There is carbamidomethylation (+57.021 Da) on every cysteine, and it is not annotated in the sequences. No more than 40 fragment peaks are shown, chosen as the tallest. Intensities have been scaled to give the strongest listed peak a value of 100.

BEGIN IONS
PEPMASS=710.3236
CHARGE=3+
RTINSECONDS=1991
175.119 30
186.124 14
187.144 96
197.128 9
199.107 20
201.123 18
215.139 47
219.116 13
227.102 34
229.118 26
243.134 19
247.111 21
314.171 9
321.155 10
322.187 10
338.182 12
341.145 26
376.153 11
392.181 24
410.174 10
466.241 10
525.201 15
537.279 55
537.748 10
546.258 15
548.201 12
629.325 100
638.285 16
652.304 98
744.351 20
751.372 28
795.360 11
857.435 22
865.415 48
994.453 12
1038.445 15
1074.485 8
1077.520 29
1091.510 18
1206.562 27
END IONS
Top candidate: IDYVM[+15.9949]VEGDPENVDAQYR [secure, 99%]
PTMs: oxidation on M5; Chemical formula: C91H137N23O34S; Theoretical neutral mass: 2127.9419 Da; Mass error: +3.3 ppm; Intensity explained: 59%; Bonds covered: 12 of 17; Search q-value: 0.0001; Species: Roseburia intestinalis; Residues whose order the peaks leave open: I1-D2, V4-M5, V6-D9
Assigned peaks: y1 = 175.119 | internal PE-CO = 199.107 | a2 = 201.123 | internal VM[+15.9949]-CO = 219.116 | internal PE = 227.102 | b2 = 229.118 | internal VM[+15.9949] = 247.111 | y2-NH3 = 321.155 | y2 = 338.182 | internal PEN = 341.145 | internal M[+15.9949]VE = 376.153 | b3 = 392.181 | internal YVM[+15.9949] = 410.174 | y3 = 466.241 | internal DYVM[+15.9949] = 525.201 | y4 = 537.279 | y9-NH3++ = 537.748 | y9++ = 546.258 | b5 = 638.285 | y5 = 652.304 | y6 = 751.372 | y7 = 865.415 | y8 = 994.453 | b9 = 1038.445 | y9-NH3 = 1074.485 | y9 = 1091.510
Probably co-isolated: TLEGYLDPEVER (2+), giving b2 = 215.139 | y5 = 629.325 | y6 = 744.351 | y7 = 857.435 | y9 = 1077.520 | y10 = 1206.562

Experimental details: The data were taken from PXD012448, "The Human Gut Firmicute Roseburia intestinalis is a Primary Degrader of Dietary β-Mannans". The sample analysed here came from Roseburia intestinalis L1-82. The sample: strain: L1-82; genome: PRJNA30005; medium: YCFA with 0.5% glucose; time: mid-exponential phase. The digest was prepared with trypsin. Precursors were fragmented using HCD; instrument: Q Exactive.